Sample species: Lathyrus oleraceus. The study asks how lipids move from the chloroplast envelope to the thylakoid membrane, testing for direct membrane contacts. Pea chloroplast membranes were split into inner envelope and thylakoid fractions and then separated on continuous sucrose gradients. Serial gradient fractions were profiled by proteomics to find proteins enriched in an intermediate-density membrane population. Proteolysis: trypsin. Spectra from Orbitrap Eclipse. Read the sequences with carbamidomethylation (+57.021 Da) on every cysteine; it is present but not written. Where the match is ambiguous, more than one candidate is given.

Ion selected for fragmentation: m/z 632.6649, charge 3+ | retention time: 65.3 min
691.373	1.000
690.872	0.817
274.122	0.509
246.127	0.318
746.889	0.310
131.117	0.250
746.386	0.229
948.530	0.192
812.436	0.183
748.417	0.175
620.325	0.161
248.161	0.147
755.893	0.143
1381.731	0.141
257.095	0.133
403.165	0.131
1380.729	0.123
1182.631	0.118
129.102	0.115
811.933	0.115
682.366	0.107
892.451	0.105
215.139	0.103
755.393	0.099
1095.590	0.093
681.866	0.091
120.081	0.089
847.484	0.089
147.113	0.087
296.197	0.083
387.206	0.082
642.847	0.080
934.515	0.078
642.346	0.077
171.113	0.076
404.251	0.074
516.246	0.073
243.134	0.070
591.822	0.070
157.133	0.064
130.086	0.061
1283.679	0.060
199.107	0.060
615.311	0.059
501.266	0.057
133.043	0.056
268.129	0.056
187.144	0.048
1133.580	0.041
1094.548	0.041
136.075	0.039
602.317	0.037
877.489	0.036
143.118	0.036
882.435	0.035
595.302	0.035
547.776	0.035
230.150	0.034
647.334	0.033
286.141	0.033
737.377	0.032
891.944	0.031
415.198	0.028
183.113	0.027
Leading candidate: LCLEPTSFTVKSEGVTK
Confidence in the match: near certain, 99%
Runners-up: none
Modified residues: only the fixed ones | Error: +1.0 ppm | Intensity explained: 84% | Bonds covered: 14 of 16 | Observed mass: 1894.973 Da
Fragment matches: 120.081 = imm F | 129.102 = y1-H2O | 130.086 = y1-NH3 | 133.043 = imm C(cam) | 147.113 = y1 | 171.113 = PT-CO internal | 199.107 = PT internal | 215.139 = LE-CO internal | 230.150 = y2-H2O | 243.134 = LE internal | 246.127 = a2 | 248.161 = y2 | 268.129 = PTS-H2O internal | 274.122 = b2 | 286.141 = PTS internal | 387.206 = b3 | 403.165 = CLE internal | 404.251 = y4 | 516.246 = b4 | 591.822 = y11^2 | 602.317 = y6-H2O | 620.325 = y6 | 642.346 = y12^2 | 642.847 = y12^2 iso1 | 681.866 = y13-H2O^2 | 682.366 = y13-NH3^2 | 690.872 = y13^2 | 691.373 = y13^2 iso1 | 746.386 = y14-H2O^2 | 746.889 = y14-NH3^2 | 748.417 = y7 | 755.393 = y14^2 | 755.893 = y14^2 iso1 | 811.933 = y15^2 | 812.436 = y15^2 iso1 | 847.484 = y8 | 891.944 = y16^2 | 948.530 = y9 | 1095.590 = y10 | 1182.631 = y11 | 1283.679 = y12 | 1380.729 = y13 | 1381.731 = y13 iso1